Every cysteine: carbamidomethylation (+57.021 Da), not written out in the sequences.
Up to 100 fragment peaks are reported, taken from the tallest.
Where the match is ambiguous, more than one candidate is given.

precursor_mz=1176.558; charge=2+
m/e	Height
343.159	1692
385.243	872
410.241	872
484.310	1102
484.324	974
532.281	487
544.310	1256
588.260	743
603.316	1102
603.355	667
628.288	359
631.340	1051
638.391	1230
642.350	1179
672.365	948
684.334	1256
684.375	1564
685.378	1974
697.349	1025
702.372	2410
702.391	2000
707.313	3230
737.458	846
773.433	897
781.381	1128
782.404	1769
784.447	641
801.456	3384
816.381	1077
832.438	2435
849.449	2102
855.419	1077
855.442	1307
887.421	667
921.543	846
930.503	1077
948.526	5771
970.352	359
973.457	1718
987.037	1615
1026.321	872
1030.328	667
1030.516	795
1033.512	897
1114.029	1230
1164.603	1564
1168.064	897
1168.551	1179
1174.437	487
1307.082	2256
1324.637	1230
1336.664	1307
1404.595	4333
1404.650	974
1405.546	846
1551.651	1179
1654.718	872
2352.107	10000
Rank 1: TIVVAM(+15.99)AVFPDCPDLACTEAR - 0.90
Modifications: oxidation on M6; Explained intensity: 43%; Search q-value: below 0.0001; Source protein: Acylamino-acid-releasing enzyme (CCNA_02065, A0A0H3C9P9); Position in protein: 155-175; Organism: Caulobacter vibrioides; Neutral mass: 2351.101 Da; Order taken from the database: T1-A5, P10-L15, A16-R21
Peaks accounted for:
b5+	484.310
a6+	603.355
b6+	631.340
b7-CH4SO+	638.391
b7-H2O+	684.375
b7+	702.391
y6+	707.313
b8-CH4SO+	737.458
b8+	801.456
b9-H2O+	930.503
b9+	948.526
prec-NH3++	1168.064
y12+	1404.595
y13+	1551.651
prec+	2352.107

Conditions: Organism of origin: Caulobacter vibrioides NA1000. Experimental condition: strain: NA1000; material: whole cells. Peptides were produced with trypsin as the protease. Spectra from timsTOF Pro.